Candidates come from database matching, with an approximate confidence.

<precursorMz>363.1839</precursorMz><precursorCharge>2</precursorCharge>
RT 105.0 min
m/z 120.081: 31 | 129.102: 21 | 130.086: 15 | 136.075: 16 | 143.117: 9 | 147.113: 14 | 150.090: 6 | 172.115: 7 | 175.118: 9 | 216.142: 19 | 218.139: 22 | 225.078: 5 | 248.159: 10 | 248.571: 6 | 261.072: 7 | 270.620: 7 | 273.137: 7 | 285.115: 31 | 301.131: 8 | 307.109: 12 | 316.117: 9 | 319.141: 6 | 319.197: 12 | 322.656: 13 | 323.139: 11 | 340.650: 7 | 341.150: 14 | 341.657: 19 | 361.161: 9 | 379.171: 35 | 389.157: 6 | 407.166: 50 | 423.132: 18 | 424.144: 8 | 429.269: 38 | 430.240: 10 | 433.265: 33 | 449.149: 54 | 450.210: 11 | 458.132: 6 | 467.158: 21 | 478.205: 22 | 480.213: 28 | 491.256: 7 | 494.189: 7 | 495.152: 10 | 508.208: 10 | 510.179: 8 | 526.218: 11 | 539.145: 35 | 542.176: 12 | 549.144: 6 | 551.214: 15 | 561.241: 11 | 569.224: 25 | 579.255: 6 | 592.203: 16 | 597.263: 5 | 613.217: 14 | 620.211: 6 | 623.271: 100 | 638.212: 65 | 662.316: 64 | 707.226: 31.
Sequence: (pyro)-QGTHATK (confidence 0.85); alternatively something unlisted (confidence 0.15)
Modifications: cyclisation to pyroglutamate on the N-terminus
Calculated mass: 724.3504 Da
Precursor mass error: +3.9 ppm
Explained intensity: 18%
Backbone bonds with an ion: 3 of 6
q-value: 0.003
Organism: Schaalia odontolytica
Measured neutral mass: 724.353 Da
Assigned peaks: [(147.11, "y1"), (248.16, "y2"), (319.20, "y3"), (407.17, "b4"), (478.21, "b5"), (579.26, "b6"), (129.10, "y1-H2O"), (130.09, "y1-NH3"), (389.16, "b4-H2O"), (561.24, "b6-H2O"), (379.17, "a4"), (450.21, "a5")]

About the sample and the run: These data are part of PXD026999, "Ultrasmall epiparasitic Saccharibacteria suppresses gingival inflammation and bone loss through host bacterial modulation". Taxonomy: Schaalia odontolytica. Recorded for this sample: material: cell wall; medium: brain heart infusion (BHI) broth; time: 24 h growth; extract: mutanolysin-released cell wall proteins. Proteolysis was carried out with trypsin. Run on Orbitrap Fusion.